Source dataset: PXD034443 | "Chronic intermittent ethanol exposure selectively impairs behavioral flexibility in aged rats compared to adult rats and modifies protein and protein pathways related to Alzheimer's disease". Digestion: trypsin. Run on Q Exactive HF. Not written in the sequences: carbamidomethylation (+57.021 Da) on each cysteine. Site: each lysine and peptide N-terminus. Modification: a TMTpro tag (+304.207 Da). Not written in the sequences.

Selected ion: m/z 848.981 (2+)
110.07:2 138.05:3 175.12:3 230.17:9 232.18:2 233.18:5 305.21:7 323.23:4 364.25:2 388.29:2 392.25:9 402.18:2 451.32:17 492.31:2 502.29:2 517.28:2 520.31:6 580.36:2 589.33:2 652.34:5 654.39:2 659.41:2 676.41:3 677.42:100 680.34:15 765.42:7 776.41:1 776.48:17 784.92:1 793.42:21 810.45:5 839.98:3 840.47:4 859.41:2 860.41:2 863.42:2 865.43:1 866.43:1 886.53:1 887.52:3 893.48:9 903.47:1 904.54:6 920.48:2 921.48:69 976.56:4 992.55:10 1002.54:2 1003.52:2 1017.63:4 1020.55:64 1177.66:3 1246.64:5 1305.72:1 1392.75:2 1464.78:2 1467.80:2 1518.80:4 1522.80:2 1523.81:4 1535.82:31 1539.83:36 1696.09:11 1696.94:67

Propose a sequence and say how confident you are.
SQCLQVPEK, high, 99%

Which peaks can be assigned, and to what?
y3	677.42
b5	921.48
prec	1696.94
b6	1020.55
b4	793.42
y4	776.48
y1	451.32
b3	680.34
a6	992.55
a5	893.48
b1	392.25
cleaved tag	305.21
a4	765.42
b2	520.31
y5	904.54
a3	652.34
b8	1246.64
y6	1017.63
prec-NH3++	840.47
y7	1177.66
prec-H2O++	839.98
y5-NH3	887.52
y2	580.36
int. QCL	402.18
b6-NH3	1003.52
y7++	589.33
a2	492.31
b2-H2O	502.29
b6-H2O	1002.54
y3-H2O	659.41
a1	364.25
y5-H2O	886.53
y8	1305.72
b5-H2O	903.47

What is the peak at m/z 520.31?
Peak at m/z 520.31, assigned b2: the first 2 residues (SQ), charge 1+.